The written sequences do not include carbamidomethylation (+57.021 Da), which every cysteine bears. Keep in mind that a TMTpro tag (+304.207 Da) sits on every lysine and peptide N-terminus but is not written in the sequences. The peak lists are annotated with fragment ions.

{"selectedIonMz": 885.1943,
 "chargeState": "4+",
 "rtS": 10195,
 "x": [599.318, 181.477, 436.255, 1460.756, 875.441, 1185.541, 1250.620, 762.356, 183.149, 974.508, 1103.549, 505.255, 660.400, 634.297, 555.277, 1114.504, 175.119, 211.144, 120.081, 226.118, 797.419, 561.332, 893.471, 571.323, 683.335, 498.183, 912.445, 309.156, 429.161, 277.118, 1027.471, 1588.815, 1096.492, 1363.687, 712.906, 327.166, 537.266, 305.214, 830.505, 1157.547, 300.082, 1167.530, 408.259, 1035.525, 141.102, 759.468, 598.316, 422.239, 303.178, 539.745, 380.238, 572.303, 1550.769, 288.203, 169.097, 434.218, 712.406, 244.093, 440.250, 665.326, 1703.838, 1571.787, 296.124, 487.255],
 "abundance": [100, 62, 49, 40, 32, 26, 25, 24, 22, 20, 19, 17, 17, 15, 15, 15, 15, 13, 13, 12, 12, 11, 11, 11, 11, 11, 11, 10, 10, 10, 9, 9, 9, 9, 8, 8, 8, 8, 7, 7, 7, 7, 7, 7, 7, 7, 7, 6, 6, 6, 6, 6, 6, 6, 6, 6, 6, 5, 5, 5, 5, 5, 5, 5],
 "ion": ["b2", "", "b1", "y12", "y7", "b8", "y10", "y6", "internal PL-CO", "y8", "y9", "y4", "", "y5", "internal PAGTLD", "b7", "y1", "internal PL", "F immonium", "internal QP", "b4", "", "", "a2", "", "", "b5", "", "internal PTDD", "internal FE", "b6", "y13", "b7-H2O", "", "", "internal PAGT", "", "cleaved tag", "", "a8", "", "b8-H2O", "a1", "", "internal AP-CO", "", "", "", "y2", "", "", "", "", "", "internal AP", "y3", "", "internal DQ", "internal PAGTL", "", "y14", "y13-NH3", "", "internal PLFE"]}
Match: MYPTDDSAPLPAGTLDQPLFEVIQEAMQR
How sure: 0.99
Modified residues: only the fixed ones | Chemical formula: C150[13C]7H246N36[15N]2O50S2 | Calculated monoisotopic mass: 3536.7492 Da | Precursor neutral mass: 3536.748 Da | Order not fixed by the main ion series: P3-T4, P9-L15, P18-L19

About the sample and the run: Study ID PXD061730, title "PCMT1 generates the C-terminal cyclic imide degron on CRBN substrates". The study's record names Homo sapiens and Mus musculus. For digestion, trypsin was used. Instrument and fragmentation method: Orbitrap Eclipse, HCD.